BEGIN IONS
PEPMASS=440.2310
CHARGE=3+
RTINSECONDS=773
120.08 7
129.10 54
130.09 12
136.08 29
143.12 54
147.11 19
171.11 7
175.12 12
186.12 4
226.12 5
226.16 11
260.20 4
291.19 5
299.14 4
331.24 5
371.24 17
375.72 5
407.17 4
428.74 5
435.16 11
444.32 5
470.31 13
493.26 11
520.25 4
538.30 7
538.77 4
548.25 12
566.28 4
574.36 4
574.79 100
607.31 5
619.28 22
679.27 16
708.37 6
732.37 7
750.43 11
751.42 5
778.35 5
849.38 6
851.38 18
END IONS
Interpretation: GIYERDDVPVR
Conf.: 99%
Modified residues: none
Chemical formula: C57H91N17O19
Calculated mass: 1317.6677 Da
Error: +2.6 ppm
Explained intensity: 49%
Backbone bonds with an ion: 6 of 10
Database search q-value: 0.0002
Measured neutral mass: 1317.671 Da
Order taken from the database: G1-I2, R5-D7, P9-V10
Peak labels:
136.08,imm. Y
143.12,a2
171.11,b2
175.12,y1
186.12,y3++
371.24,y3
428.74,y7++
470.31,y4
493.26,y8++
566.28,y9-NH3++
574.79,y9++
849.38,b7

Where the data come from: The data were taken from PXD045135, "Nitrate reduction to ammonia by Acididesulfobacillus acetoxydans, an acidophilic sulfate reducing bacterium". Material from Acididesulfobacillus acetoxydans was analysed. Experimental condition: strain: DSM 29876; material: cells; medium: anoxic basal medium with glycerol and yeast extract; time: mid-exponential phase; treatment: nitrate as electron acceptor (20 mM nitrate). Enzymatic digestion was performed using trypsin. The measurements used Orbitrap Exploris 480 as the mass spectrometer and HCD for fragmentation.